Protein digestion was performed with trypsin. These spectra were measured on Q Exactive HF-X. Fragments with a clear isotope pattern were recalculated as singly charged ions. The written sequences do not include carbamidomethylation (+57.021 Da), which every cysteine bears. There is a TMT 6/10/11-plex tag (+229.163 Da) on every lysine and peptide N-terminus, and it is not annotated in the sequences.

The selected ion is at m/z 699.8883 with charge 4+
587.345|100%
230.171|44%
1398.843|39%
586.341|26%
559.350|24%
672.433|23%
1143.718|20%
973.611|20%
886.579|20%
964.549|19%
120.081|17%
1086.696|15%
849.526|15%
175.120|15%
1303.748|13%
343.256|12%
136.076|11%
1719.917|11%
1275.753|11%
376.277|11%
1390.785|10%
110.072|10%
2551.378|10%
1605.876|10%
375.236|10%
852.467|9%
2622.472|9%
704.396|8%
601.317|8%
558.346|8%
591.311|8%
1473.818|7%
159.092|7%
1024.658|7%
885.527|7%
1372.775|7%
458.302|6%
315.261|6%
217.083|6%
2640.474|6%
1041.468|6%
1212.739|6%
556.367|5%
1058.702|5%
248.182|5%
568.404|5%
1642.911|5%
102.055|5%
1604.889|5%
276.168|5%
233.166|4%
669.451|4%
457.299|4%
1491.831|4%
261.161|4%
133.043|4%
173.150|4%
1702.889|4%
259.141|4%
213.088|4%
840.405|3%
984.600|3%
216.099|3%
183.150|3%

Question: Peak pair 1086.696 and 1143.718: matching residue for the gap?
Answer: It works out to 57.022, which fits glycine (G) (residue mass 57.021).

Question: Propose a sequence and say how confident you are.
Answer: KIADSIGCSTNNILFLTDVTR (98%)

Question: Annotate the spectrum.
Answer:
120.081 immonium F
133.043 immonium C(cam)
175.120 y1
216.099 int(TN)
217.083 int(TD)
230.171 intact tag
233.166 int(LF-28)
259.141 y2-17
261.161 int(LF)
276.168 y2
375.236 y3
591.311 y5
704.396 y6
886.579 b4
964.549 y8
973.611 b5
1058.702 a6
1086.696 b6
1143.718 b7
1275.753 a8
1303.748 b8
1372.775 b9-18
1390.785 b9
1473.818 b10-18
1491.831 b10
1605.876 b11
1702.889 b12-17
1719.917 b12

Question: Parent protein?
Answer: Enolase-phosphatase E1 (ENOPH1, Q9UHY7), residues 195 to 215.

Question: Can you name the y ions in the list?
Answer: y1, y2, y3, y5, y6 and y8.